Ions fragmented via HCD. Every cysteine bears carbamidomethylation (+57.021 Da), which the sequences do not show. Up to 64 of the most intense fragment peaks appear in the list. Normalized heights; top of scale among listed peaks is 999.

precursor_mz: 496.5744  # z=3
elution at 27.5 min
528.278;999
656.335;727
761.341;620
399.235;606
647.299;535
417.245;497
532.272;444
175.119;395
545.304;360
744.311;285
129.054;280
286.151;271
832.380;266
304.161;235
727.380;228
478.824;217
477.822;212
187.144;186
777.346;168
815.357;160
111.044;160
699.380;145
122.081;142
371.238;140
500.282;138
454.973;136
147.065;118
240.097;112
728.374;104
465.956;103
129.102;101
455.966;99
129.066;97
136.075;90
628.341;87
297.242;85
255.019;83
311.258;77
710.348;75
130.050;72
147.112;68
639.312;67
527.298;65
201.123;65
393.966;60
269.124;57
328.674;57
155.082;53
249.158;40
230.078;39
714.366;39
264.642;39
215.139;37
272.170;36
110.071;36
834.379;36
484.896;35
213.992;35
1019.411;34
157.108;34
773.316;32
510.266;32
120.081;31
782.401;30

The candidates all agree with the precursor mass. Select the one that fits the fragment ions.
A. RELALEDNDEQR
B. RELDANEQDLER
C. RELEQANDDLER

C, sequence RELEQANDDLER. How many b and y ions match? 3 for A, 6 for B and 13 for C.

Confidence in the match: secure, 99%
Fragment assignments: 157.108 is y1-H2O | 175.119 is y1 | 230.078 is internal-ND | 264.642 is b4^2 | 269.124 is b2-NH3 | 286.151 is b2 | 304.161 is y2 | 328.674 is b5^2 | 371.238 is a3 | 399.235 is b3 | 417.245 is y3 | 500.282 is a4 | 510.266 is b4-H2O | 528.278 is b4 | 532.272 is y4 | 628.341 is a5 | 639.312 is b5-NH3 | 647.299 is y5 | 656.335 is b5 | 710.348 is b6-NH3 | 744.311 is y6-NH3 | 761.341 is y6 | 815.357 is y7-NH3 | 832.380 is y7